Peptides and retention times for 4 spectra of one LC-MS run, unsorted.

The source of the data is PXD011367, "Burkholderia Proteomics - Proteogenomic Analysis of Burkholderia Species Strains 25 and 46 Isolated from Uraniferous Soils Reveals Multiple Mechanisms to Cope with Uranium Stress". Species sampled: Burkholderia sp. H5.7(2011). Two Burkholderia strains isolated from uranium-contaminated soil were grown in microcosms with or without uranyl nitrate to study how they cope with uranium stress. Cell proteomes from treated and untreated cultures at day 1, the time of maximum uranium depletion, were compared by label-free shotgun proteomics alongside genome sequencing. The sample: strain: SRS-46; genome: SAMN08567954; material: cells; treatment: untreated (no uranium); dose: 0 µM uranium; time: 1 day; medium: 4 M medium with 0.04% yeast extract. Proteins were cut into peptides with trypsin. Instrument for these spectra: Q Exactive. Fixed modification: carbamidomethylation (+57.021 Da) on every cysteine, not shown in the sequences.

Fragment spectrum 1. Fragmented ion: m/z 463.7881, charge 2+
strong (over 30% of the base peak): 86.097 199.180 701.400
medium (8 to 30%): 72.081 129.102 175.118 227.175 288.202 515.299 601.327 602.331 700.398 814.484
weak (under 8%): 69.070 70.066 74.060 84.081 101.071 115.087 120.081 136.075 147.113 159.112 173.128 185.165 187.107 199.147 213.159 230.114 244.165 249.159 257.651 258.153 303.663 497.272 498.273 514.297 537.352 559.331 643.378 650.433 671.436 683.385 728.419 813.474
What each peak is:
- 70.066: immonium P
- 72.081: immonium V
- 86.097: immonium L/I
- 159.112: internal VS-CO
- 175.118: y1
- 185.165: internal LV-CO
- 187.107: internal VS
- 199.180: a2
- 213.159: internal LV
- 227.175: b2
- 257.651: y4++
- 288.202: y2
- 497.272: y4-NH3
- 514.297: y4
- 601.327: y5
- 700.398: y6
- 813.474: y7
ID: ILVSPELR
Reliability: 99%
Recorded at 33.9 min

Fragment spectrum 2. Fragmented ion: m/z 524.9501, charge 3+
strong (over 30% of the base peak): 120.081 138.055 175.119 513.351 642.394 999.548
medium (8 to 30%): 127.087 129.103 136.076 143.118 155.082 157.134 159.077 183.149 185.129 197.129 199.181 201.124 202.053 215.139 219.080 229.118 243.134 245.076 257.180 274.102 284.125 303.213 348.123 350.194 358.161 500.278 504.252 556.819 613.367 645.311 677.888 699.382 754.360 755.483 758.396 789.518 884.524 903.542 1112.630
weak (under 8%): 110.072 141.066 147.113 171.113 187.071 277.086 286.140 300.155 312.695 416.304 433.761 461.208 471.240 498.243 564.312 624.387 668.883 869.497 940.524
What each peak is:
- 155.082: b2-CH4SO
- 175.119: y1
- 201.124: internal ID-CO
- 215.139: internal EL-CO
- 219.080: b2
- 229.118: internal ID
- 243.134: internal EL
- 245.076: internal DE
- 257.180: y4++
- 277.086: internal M[+15.9949]E
- 284.125: b3-CH4SO
- 303.213: y2
- 312.695: y5-H2O++
- 348.123: b3
- 358.161: internal IDE
- 433.761: y7-H2O++
- 461.208: b4
- 500.278: y8++
- 513.351: y4
- 556.819: y9++
- 613.367: y10++
- 624.387: y5-H2O
- 642.394: y5
- 668.883: y11-H2O++
- 677.888: y11++
- 754.360: b7-CH4SO
- 755.483: y6
- 884.524: y7
- 999.548: y8
- 1112.630: y9
ID: AM[+15.9949]ELIDELEPIKR
Reliability: 99%
Recorded at 38.6 min

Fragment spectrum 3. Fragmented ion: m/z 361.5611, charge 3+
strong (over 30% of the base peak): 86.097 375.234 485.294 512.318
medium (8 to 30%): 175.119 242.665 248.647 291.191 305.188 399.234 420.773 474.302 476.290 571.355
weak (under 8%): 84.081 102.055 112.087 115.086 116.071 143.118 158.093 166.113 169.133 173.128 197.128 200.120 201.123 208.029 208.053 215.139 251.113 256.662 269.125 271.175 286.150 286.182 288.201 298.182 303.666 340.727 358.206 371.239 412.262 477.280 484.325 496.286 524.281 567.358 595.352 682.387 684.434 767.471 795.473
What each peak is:
- 86.097: immonium L/I
- 102.055: immonium E
- 112.087: immonium R-NH3
- 158.093: y1-NH3
- 169.133: internal PV-CO
- 173.128: internal SI-CO
- 175.119: y1
- 197.128: internal PV
- 200.120: b3++
- 201.123: internal SI
- 215.139: a2
- 256.662: b4++
- 271.175: y2-NH3
- 286.150: internal ER
- 286.182: y5++
- 288.201: y2
- 305.188: b5++
- 358.206: y3-NH3
- 371.239: a3
- 375.234: y3
- 399.234: b3
- 412.262: y7-NH3++
- 420.773: y7++
- 474.302: y4
- 476.290: y8-H2O++
- 484.325: a4
- 485.294: y8++
- 496.286: internal ERLP
- 512.318: b4
- 571.355: y5
- 684.434: y6
- 767.471: a7
- 795.473: b7
ID: IERLPVSIR
Reliability: 99%
Recorded at 35.3 min

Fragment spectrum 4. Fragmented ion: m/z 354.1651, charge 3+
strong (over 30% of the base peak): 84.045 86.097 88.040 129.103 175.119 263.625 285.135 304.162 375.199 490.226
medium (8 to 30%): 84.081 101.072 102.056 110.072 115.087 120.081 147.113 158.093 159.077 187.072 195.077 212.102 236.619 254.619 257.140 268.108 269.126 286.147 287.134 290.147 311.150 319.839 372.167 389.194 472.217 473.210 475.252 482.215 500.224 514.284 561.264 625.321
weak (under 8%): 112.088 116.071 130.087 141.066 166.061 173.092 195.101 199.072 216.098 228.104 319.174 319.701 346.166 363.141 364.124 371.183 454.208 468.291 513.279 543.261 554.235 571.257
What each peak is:
- 84.045: immonium E-H2O
- 88.040: immonium D
- 101.072: immonium Q
- 102.056: immonium E
- 110.072: immonium H
- 112.088: immonium R-NH3
- 120.081: immonium F
- 158.093: y1-NH3
- 159.077: internal AD-CO
- 175.119: y1
- 187.072: internal AD
- 216.098: internal SQ
- 257.140: a2
- 285.135: b2
- 287.134: y2-NH3
- 304.162: y2
- 372.167: b3
- 375.199: y3
- 472.217: y4-H2O
- 482.215: b4-H2O
- 490.226: y4
- 500.224: b4
- 554.235: b5-NH3
- 561.264: y5
- 571.257: b5
ID: FHSQADAER
Reliability: 99%
Recorded at 16.8 min